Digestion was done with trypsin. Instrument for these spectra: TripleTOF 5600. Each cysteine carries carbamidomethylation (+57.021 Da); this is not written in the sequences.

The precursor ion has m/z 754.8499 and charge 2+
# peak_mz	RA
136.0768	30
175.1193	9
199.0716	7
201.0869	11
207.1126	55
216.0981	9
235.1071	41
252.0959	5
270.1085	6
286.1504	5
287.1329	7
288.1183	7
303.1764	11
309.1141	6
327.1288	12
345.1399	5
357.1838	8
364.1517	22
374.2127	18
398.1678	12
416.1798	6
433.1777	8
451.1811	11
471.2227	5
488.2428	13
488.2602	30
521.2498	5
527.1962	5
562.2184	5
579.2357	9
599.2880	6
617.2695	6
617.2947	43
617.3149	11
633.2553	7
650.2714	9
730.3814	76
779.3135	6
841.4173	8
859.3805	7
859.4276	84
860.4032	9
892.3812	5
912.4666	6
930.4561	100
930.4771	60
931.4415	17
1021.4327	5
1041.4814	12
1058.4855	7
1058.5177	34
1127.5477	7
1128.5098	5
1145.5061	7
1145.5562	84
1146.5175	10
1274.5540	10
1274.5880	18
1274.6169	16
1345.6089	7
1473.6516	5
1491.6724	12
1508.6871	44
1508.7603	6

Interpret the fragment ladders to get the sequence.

For the precursor at m/z 754.8499 in charge state 2+, the neutral mass is 1507.685 Da.

Reading the y ions from the C-terminus, with water plus a proton (19.018) as the start:
y1 175.1193: +156.1015 = R
y2 303.1764: +128.0571 = Q
y3 374.2127: +71.0363 = A
y4 488.2602: +114.0475 = N
y5 617.2947: +129.0345 = E
y6 730.3814: +113.0867 = L/I
y7 859.4276: +129.0462 = E
y8 930.4561: +71.0285 = A
y9 1058.5177: +128.0616 = Q
y10 1145.5562: +87.0385 = S
y11 1274.5880: +129.0318 = E
y12 1345.6089: +71.0209 = A
Gap from the last y ion to MH+: 163.08 = Y

b ions in order from the N-terminus, measured from a proton (1.007):
b2 235.1071: +234.0998 = a gap that fits A + Y, or F + S, or H + P (order open)
b3 364.1517: +129.0446 = E
b4 451.1811: +87.0294 = S
b5 579.2357: +128.0546 = Q
b6 650.2714: +71.0357 = A
b7 779.3135: +129.0421 = E
b9 1021.4327: +242.1192 = a gap that fits E + L/I, or K + N, or N + Q (order open)

The matching peptide is YAESQAELENAQR; 1507.690 Da is its calculated mass. Caveat: nothing in these steps tells L from I.

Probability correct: 99%
Ion assignments: y8 at 930.4561 | y10 at 1145.5562 | y7 at 859.4276 | y6 at 730.3814 | a2 at 207.1126 | p at 1508.6871 | y5 at 617.2947 | b2 at 235.1071 | y9 at 1058.5177 | y4 at 488.2602 | Imm-Y at 136.0768 | b3 at 364.1517 | y3 at 374.2127 | y11 at 1274.5880 | y9-NH3 at 1041.4814 | internal ESQ-H2O at 327.1288 | y2 at 303.1764 | internal AE at 201.0869 | b4 at 451.1811 | b6 at 650.2714 | y1 at 175.1193 | internal SQ at 216.0981 | b5 at 579.2357 | y3-NH3 at 357.1838 | y7-H2O at 841.4173 | b4-H2O at 433.1777 | y12 at 1345.6089 | internal AES at 288.1183 | internal SQA at 287.1329 | b6-NH3 at 633.2553 | y10-H2O at 1127.5477 | b7 at 779.3135 | internal AES-H2O at 270.1085 | y5-H2O at 599.2880 | y8-H2O at 912.4666 | b9 at 1021.4327 | y4-NH3 at 471.2227 | y10-NH3 at 1128.5098 | y9-NH3²⁺ at 521.2498 | internal ESQ at 345.1399 | b5-NH3 at 562.2184 | y2-NH3 at 286.1504